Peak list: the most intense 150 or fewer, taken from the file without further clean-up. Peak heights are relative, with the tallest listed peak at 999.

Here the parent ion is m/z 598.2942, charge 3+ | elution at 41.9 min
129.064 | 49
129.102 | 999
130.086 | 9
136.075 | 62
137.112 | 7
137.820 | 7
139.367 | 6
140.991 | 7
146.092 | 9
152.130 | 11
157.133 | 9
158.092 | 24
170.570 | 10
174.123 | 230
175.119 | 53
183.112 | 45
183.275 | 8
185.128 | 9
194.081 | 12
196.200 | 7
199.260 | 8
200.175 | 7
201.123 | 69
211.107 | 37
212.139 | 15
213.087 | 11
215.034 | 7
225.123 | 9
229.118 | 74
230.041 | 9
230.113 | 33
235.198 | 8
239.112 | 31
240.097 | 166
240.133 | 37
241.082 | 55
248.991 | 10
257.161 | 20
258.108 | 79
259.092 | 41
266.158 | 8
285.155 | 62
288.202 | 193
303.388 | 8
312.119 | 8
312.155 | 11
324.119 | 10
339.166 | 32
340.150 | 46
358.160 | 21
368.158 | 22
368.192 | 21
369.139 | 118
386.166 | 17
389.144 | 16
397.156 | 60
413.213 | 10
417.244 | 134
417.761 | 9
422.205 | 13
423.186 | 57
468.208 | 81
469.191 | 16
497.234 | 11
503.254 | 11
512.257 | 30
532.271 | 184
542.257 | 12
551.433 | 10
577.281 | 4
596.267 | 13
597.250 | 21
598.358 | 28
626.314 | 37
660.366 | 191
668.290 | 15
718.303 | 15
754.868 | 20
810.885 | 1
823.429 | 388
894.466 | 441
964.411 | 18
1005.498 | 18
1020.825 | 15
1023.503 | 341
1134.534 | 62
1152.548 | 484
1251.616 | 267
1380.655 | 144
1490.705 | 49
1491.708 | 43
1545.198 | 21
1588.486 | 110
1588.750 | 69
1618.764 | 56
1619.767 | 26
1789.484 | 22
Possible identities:
* [Carbamidomethyl]-VQQEVEEAYKDELR (prob. 0.75)
Ions assigned: a1 at 129.102, Imm-Y at 136.075, y1-NH3 at 158.092, y1 at 175.119, int(EV-CO) at 201.123, int(EV-H2O) at 211.107, int(EV) at 229.118, int(QE-CO) at 230.113, int(QE-H2O) at 240.097, int(EE-H2O) at 241.082, a2 at 257.161, int(QE) at 258.108, int(EE) at 259.092, b2 at 285.155, y2 at 288.202, int(EVE-H2O) at 340.150, int(EVE) at 358.160, int(QQE-H2O) at 368.158, int(QQE) at 386.166, b3 at 413.213, y3 at 417.244, y8-H2O++ at 503.254, y8++ at 512.257, y4 at 532.271, b4 at 542.257, y10++ at 626.314, y5 at 660.366, y12++ at 754.868, y6 at 823.429, y7 at 894.466, y8-H2O at 1005.498, y8 at 1023.503, y9-H2O at 1134.534, y9 at 1152.548, y10 at 1251.616, y11 at 1380.655, y12-H2O at 1490.705, y12-H2O iso1 at 1491.708, b13 at 1618.764, b13 iso1 at 1619.767

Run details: The sample material stems from Schistosoma mansoni. Experimental condition: material: esophageal fragment of adult worm; time: adult, 45 days after mouse infection. Proteins were digested with trypsin. For these measurements the instrument was Q Exactive HF.